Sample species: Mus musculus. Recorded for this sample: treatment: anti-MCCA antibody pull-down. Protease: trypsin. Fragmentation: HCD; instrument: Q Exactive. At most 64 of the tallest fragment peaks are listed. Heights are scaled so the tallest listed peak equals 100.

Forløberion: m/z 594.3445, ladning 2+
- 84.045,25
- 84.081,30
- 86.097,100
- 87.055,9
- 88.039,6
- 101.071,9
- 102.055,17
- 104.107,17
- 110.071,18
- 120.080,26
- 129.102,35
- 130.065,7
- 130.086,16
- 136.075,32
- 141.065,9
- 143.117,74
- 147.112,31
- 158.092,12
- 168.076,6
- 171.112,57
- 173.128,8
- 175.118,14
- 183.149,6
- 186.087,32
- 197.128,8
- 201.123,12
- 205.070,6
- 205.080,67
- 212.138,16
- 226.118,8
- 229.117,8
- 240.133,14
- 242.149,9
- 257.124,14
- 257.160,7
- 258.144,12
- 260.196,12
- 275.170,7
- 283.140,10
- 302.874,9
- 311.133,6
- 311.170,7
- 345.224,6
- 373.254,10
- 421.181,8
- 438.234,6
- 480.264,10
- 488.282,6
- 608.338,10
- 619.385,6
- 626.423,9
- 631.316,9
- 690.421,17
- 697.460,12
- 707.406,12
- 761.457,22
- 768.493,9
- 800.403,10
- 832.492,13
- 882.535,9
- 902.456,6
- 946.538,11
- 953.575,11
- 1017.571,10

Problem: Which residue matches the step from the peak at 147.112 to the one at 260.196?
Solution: The gap comes to 113.084. The residue that fits is leucine or isoleucine (L/I), residue mass 113.084.

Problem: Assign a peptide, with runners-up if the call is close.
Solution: AVANAAAM(+15.99)LVLK
Confidence in the match: 0.99
Alternatives: none

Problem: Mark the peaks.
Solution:
immonium K-NH3: 84.081
immonium L/I: 86.097
immonium N: 87.055
y1-H2O: 129.102
y1-NH3: 130.086
a2: 143.117
y1: 147.112
b2: 171.112
b3: 242.149
internal ANA: 257.124
y2: 260.196
y5: 619.385
y6-CH4SO: 626.423
y6: 690.421
y7-CH4SO: 697.460
y7: 761.457
y8-CH4SO: 768.493
y8: 832.492
y9-CH4SO: 882.535
y9: 946.538
y10-CH4SO: 953.575
y10: 1017.571

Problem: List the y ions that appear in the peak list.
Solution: y1, y2, y5, y6, y7, y8, y9 and y10.

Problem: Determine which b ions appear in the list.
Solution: b2 and b3.